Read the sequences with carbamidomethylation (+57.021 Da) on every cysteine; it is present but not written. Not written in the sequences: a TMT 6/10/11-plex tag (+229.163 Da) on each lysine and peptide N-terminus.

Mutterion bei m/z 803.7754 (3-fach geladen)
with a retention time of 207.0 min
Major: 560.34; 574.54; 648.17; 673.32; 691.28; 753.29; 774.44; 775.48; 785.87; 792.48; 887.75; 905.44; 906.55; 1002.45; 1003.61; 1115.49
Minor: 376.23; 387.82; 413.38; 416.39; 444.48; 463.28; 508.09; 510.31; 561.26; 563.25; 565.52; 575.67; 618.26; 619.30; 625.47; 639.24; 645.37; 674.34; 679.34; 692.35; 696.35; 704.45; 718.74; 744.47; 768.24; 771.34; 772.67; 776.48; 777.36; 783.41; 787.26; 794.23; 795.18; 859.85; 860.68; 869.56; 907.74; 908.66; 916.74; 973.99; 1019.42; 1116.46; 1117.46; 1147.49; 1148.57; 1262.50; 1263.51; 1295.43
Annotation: 648.17 b9^2, 774.44 y6, 905.44 b6, 792.48 b5, 560.34 y4, 887.75 y7, 753.29 y12^2, 906.55 b6 isotope, 775.48 y6 isotope, 1115.49 y9, 1002.45 y8, 673.32 y5, 691.28 b4, 1262.50 y10, 561.26 y4 isotope, 704.45 b10^2, 563.25 b3, 1019.42 b7, 1147.49 b8, 859.85 y14^2 or b13-H2O^2, 1116.46 y9 isotope, 416.39 b2, 1263.51 y10 isotope, 1148.57 b8 isotope, 692.35 b4 isotope
Candidate: SVFQTINQFLDLTLFTHR [very strong, 99%]
Formula: C109[13C]4H174N27[15N]O30; Monoisotopic mass: 2408.3055 Da; Bonds covered: 13 of 17; Source protein: Monocarboxylate transporter 1 (SLC16A1, P53985); Position in protein: 244-261; Taxon: Homo sapiens; Precursor neutral mass: 2408.304 Da; Residues whose order the peaks leave open: S1-V2, F15-R18

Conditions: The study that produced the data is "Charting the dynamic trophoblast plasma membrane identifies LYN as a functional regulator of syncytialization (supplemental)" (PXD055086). Organism(s): Homo sapiens. Sample details: extract: streptavidin enrichment of proximity-biotinylated plasma membrane proteins. Enzyme used for proteolysis: trypsin. MS instrument: Orbitrap Fusion Lumos | fragmentation: CID. Fragment tolerance: 0.5 m/z.